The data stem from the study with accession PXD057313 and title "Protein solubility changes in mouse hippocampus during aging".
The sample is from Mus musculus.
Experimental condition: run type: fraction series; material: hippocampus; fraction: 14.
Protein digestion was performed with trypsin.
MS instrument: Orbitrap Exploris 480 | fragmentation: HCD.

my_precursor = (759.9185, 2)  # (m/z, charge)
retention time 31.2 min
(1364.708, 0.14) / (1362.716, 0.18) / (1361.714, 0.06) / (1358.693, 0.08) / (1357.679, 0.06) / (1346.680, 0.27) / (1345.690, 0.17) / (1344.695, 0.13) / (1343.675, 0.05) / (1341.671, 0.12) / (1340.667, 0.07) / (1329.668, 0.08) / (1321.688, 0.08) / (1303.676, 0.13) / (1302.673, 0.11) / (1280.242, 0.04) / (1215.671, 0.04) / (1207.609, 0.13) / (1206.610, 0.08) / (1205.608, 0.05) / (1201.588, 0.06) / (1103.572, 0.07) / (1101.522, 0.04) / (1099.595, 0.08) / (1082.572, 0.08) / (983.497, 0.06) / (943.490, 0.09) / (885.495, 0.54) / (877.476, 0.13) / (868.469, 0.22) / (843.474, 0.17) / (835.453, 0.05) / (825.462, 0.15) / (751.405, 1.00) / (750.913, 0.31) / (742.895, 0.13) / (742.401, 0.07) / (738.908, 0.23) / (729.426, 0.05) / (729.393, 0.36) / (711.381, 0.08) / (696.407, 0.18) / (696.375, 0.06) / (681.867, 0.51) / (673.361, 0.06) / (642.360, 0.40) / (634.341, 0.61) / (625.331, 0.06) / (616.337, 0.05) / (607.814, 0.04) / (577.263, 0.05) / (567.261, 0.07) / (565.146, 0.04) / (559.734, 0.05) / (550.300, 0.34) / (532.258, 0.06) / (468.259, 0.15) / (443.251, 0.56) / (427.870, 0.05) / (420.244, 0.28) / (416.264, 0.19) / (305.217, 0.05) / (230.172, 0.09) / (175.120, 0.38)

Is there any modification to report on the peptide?
Yes - a TMTpro tag on the N-terminus.

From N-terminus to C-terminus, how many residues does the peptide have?
10 amino acid residues.

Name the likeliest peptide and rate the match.
1) (tmtpro)-DVDSRPEIQR | probable

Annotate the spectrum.
175.120 (y1), 416.264 (y3), 642.360 (y5), 885.495 (y7), 443.251 (y7²⁺), 1099.595 (y9), 550.300 (y9²⁺), 420.244 (b1), 634.341 (b3), 877.476 (b5), 1103.572 (b7), 625.331 (y5-NH3), 868.469 (y7-NH3), 983.497 (y8-NH3), 1082.572 (y9-NH3), 750.913 (p-H2O²⁺), 751.405 (p-NH3²⁺), 305.217 (cleaved tag)

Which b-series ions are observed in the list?
b1, b3, b5 and b7.

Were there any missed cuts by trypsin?
It has none.